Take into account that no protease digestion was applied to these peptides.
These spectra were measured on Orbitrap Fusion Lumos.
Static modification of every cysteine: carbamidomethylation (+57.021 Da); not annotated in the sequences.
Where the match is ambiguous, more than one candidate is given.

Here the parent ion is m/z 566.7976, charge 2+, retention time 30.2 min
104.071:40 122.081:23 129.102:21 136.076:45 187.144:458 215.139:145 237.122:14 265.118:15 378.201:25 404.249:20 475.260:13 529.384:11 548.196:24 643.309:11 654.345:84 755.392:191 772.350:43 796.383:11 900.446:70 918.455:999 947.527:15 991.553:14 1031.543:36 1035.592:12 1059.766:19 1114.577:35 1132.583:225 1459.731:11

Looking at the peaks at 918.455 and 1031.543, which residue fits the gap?
It works out to 113.088, which fits leucine or isoleucine (L/I) (residue mass 113.084).

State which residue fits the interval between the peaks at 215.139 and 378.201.
Gap: 163.062 | Match: tyrosine (Y) | Residue mass: 163.063

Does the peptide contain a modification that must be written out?
No modification to report.

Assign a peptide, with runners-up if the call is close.
TIYTSYKEK
Estimated probability: 0.99

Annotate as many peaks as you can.
404.249 = y3 | 654.345 = y5 | 755.392 = y6 | 918.455 = y7 | 1031.543 = y8 | 215.139 = b2 | 378.201 = b3 | 129.102 = y1-H2O | 900.446 = y7-H2O | 187.144 = a2 | 1132.583 = prec | 237.122 = int YT-CO | 265.118 = int YT | 136.076 = imm. Y

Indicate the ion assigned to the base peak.
m/z 918.455 is y7: the last 7 residues (YTSYKEK), charge 1+.

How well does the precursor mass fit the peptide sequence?
Using the theoretical m/z of 566.7979, one obtains an error of -0.5 ppm.